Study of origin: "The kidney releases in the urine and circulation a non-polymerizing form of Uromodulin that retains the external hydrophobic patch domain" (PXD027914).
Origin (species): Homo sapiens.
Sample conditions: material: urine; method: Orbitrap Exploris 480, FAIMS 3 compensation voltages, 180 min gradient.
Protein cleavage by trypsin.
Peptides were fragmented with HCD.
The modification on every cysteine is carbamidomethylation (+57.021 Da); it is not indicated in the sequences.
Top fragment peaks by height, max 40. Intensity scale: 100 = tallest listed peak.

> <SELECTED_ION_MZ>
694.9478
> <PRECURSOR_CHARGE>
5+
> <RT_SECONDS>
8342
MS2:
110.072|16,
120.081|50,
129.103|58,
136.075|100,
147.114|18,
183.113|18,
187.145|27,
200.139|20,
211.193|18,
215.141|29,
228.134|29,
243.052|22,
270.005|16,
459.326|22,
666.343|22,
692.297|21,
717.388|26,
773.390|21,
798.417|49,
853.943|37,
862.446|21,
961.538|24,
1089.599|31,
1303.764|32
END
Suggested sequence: QVLDNLTMEKSDLEMQYETLQEELMALKK (probable, 90%)
PTMs: none | Bonds covered: 7 of 28 | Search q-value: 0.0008
Fragment ions:
y1 147.114
y4 459.326
y8 961.538
y9 1089.599
y13(2+) 798.417
y14(2+) 862.446
b2 228.134
y1-18 129.103
y14-17(2+) 853.943
b6-17 666.343
a2 200.139
imm Y 136.075